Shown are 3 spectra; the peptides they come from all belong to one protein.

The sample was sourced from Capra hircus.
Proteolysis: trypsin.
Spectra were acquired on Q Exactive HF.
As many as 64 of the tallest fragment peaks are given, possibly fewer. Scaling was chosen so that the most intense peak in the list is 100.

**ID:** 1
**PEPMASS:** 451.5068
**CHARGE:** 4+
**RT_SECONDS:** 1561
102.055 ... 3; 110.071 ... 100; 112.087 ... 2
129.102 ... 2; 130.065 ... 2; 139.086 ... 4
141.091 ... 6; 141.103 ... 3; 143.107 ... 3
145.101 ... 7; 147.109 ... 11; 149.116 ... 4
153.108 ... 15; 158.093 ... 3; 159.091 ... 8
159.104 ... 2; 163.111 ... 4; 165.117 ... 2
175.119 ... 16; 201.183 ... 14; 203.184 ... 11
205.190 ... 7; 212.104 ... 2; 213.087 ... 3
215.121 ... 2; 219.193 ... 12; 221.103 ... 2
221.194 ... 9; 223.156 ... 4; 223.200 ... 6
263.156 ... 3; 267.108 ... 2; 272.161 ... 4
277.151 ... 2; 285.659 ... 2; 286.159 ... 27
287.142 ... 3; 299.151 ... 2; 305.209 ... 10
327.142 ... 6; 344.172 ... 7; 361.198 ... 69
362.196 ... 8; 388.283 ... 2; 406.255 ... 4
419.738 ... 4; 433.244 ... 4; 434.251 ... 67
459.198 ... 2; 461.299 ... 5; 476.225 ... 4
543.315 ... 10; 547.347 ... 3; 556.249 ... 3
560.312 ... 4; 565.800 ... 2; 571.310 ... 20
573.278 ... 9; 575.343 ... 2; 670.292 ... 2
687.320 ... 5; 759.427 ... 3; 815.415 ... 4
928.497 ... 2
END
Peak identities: 175.119 y1 +R, 361.198 y2 +W, 476.225 y3 +D, 573.278 y4 +P, 287.142 y4++, 687.320 y5 +N, 560.312 y6++ +K[iTRAQ8plex], 434.251 b1 +[iTRAQ8plex]-E, 571.310 b2 +H, 286.159 b2++, 158.093 y1-NH3, 344.172 y2-NH3, 459.198 y3-NH3, 556.249 y4-NH3, 670.292 y5-NH3, 277.151 b2-H2O++, 406.255 a1, 543.315 a2, 212.104 NP internal, 213.087 PD internal, 547.347 K[iTRAQ8plex]N internal, 759.427 K[iTRAQ8plex]NPD internal, 102.055 Imm-E, 110.071 Imm-H, 112.087 Imm-R-NH3, 159.091 Imm-W
Plausible peptides:
  [iTRAQ8plex]-EHIK[iTRAQ8plex]NPDWR [0.99]

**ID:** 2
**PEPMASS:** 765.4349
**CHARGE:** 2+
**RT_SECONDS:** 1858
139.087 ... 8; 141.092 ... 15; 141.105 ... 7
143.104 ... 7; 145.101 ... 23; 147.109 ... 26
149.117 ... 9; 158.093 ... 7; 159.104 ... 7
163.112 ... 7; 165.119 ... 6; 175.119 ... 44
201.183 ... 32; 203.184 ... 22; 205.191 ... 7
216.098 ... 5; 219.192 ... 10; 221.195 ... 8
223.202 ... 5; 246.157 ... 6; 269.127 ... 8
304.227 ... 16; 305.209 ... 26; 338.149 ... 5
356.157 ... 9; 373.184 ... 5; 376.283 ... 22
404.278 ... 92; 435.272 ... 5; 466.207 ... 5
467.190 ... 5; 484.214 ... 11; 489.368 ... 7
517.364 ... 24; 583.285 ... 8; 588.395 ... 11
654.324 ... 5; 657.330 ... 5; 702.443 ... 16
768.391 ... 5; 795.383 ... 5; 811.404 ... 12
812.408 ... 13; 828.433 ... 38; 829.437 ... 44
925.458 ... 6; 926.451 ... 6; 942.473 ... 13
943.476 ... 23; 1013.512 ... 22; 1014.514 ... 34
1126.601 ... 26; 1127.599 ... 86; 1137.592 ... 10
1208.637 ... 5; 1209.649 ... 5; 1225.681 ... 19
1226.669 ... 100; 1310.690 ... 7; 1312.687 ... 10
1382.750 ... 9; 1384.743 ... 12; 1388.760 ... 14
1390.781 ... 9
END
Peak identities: 175.119 y1 +R, 246.157 y2 +A, 828.433 y8, 942.473 y9 +N, 1013.512 y10 +A, 1126.601 y11 +L, 404.278 b1 +[iTRAQ8plex]-V, 517.364 b2 +L, 588.395 b3 +A, 702.443 b4 +N, 158.093 y1-NH3, 657.330 y6-NH3, 811.404 y8-NH3, 925.458 y9-NH3, 376.283 a1, 489.368 a2, 356.157 PGNS internal, 484.214 PGNSQ internal, 583.285 PGNSQV internal
Plausible peptides:
  [iTRAQ8plex]-VLANPGNSQVAR [0.99]

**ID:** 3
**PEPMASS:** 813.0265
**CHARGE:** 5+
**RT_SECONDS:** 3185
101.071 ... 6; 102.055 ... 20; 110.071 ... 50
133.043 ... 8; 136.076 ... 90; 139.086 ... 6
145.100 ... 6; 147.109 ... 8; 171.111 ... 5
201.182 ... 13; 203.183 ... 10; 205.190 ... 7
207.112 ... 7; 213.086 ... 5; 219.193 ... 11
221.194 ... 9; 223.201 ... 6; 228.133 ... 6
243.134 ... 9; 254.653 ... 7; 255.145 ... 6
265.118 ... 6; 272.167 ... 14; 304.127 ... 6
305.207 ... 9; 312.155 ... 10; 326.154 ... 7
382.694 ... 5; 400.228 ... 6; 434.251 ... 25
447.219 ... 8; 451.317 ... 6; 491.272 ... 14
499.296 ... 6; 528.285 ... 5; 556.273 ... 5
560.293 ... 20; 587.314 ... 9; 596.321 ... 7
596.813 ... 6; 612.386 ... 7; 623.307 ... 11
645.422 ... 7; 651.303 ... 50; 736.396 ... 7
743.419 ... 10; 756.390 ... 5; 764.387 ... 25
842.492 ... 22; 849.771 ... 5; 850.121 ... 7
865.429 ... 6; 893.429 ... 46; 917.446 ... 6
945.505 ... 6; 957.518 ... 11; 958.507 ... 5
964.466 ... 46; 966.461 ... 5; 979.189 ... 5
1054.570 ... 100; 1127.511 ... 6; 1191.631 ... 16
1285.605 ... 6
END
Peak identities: 272.167 y2 +PR, 400.228 y3 +Q, 499.296 y4 +V, 612.386 y5 +L, 743.419 y6 +M, 842.492 y7 +V, 957.518 y8 +D, 1054.570 y9 +P, 1191.631 y10 +H, 596.321 y10++, 917.446 y16++, 434.251 b1 +[iTRAQ8plex]-E, 491.272 b2 +G, 651.303 b3 +C[Carbamidomethyl], 764.387 b4 +L, 893.429 b5 +E, 964.466 b6 +A, 1127.511 b7 +Y, 1285.605 b9 +TG, 255.145 y2-NH3, 587.314 y10-H2O++, 623.307 a3, 736.396 a4, 865.429 a5, 171.111 GI internal, 213.086 PD internal, 228.133 VQ internal, 243.134 LE internal, 265.118 YT internal, 312.155 PDV internal, 556.273 PDVML internal, 101.071 Imm-Q, 102.055 Imm-E, 110.071 Imm-H, 133.043 Imm-C(cam), 136.076 Imm-Y
Plausible peptides:
  [iTRAQ8plex]-EGC[Carbamidomethyl]LEAYTGIVQGLK[iTRAQ8plex]GDQENVHPDVMLVQPR [0.99]

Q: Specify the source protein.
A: Importin subunit beta-1 (KPNB1, A0A452ENC7).

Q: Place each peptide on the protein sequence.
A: VLANPGNSQVAR (43-54), EHIKNPDWR (373-381), EGCLEAYTGIVQGLKGDQENVHPDVMLVQPR (763-793).

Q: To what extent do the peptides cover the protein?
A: They cover 52 of 877 residues (6%).